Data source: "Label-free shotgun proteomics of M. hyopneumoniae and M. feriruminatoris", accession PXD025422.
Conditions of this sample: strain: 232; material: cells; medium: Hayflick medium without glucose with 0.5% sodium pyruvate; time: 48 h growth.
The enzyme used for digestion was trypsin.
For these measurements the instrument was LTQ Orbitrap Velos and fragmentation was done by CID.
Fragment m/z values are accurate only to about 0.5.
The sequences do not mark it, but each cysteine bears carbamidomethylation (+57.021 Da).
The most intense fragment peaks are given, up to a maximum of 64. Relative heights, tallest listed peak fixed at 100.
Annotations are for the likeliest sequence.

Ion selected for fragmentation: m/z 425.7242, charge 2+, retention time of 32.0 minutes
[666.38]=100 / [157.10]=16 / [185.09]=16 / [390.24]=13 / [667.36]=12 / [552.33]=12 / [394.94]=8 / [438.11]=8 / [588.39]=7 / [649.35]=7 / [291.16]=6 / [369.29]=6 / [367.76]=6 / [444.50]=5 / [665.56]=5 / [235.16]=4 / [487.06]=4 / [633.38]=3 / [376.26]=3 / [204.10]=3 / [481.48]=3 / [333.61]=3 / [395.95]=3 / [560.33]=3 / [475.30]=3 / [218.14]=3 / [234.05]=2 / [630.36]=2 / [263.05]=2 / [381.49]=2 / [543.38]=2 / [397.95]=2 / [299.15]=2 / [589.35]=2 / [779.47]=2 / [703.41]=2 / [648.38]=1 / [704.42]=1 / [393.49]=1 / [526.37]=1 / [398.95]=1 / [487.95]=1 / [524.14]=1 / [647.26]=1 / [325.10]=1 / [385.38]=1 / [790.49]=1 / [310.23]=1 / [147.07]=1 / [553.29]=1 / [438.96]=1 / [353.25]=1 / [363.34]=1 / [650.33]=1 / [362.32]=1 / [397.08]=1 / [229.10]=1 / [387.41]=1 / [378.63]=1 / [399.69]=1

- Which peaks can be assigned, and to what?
  y2+ +GK at 204.10 | y3+ +S at 291.16 | y4+ +F at 438.11 | y5+ +N at 552.33 | y6+ +N at 666.38 | y6++ at 333.61 | y7++ +L at 390.24 | b2+ +AL at 185.09 | b5+ +NNF at 560.33 | y6-NH3+ at 649.35 | b6-NH3+ at 630.36 | a2+ at 157.10 | y4+ M+1 at 438.96 | y5+ M+1 at 553.29 | y6-NH3+ M+1 at 650.33 | y6+ M+1 at 667.36

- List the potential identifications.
  1) ALNNFSGK: 99%

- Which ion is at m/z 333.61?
  m/z 333.61 represents y6++, namely the last 6 residues (NNFSGK), charge 2+.

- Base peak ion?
  The m/z 666.38 peak is y6+, meaning the last 6 residues (NNFSGK), charge 1+.

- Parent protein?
  ribonucleoside-diphosphate reductase (nrdF, Q601P5, Mesomycoplasma hyopneumoniae), residues 32 to 39.